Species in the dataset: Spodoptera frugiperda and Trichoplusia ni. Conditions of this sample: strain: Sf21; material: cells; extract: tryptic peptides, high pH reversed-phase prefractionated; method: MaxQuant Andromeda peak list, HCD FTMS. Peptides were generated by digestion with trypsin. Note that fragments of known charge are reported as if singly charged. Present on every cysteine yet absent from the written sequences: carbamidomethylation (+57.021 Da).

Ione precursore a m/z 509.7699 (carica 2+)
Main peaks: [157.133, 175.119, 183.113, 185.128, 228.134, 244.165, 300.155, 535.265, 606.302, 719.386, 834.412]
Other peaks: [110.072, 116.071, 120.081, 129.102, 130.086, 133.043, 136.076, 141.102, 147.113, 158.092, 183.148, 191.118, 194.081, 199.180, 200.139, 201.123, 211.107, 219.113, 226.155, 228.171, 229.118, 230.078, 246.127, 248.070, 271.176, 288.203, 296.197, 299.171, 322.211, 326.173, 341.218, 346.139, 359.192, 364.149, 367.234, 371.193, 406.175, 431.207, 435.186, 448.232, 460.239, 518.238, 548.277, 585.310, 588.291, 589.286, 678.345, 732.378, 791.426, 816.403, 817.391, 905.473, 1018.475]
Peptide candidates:
#1 AIDLASCLR, firm
Formula: C42H75N13O14S
Precursor error: -2.4 ppm
Backbone bonds with an ion: 7 of 8
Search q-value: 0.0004
Stretches of unproven order: A1-I2
Labelled peaks: 133.043 is imm C(cam); 157.133 is a2; 158.092 is y1-NH3; 175.119 is y1; 185.128 is b2; 201.123 is int ID-CO; 229.118 is int ID; 248.070 is int SC; 271.176 is y2-NH3; 288.203 is y2; 300.155 is b3; 431.207 is y3-NH3; 448.232 is y3; 518.238 is y4-NH3; 535.265 is y4; 588.291 is y5-H2O; 606.302 is y5; 719.386 is y6; 816.403 is y7-H2O; 817.391 is y7-NH3; 834.412 is y7